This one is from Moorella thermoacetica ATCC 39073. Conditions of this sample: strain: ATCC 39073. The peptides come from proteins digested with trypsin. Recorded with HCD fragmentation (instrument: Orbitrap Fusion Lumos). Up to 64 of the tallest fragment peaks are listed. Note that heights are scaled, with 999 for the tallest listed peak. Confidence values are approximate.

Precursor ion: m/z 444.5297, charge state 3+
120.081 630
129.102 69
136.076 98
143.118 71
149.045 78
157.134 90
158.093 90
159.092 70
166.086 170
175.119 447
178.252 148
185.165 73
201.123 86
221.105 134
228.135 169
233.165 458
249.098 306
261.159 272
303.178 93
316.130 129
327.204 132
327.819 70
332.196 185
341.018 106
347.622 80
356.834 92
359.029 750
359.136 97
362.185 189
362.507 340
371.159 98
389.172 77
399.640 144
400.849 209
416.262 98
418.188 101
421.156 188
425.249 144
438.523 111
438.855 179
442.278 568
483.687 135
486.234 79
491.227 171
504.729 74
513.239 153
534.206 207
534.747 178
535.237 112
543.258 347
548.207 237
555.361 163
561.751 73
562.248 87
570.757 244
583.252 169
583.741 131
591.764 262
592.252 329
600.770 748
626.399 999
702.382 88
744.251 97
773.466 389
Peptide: MDNFIQELQR with a calcium ion in place of two protons (+37.947 Da) (unlocalised)
Confidence: probable
Observed mass: 1330.567 Da
Explained peaks: y9++ at 600.770 | imm F at 120.081 | y1+ at 175.119 | y8++ at 543.258 | y8+++ at 362.507 | y9-NH3++ at 592.252 | y9-H2O++ at 591.764 | y9+++ at 400.849 | precursor-NH3+++ at 438.855 | y8-NH3++ at 534.747 | y4+ at 583.252 | precursor-H2O+++ at 438.523 | y3+ at 416.262 | y2+ at 303.178 | y1-NH3+ at 158.093 | y7++ at 486.234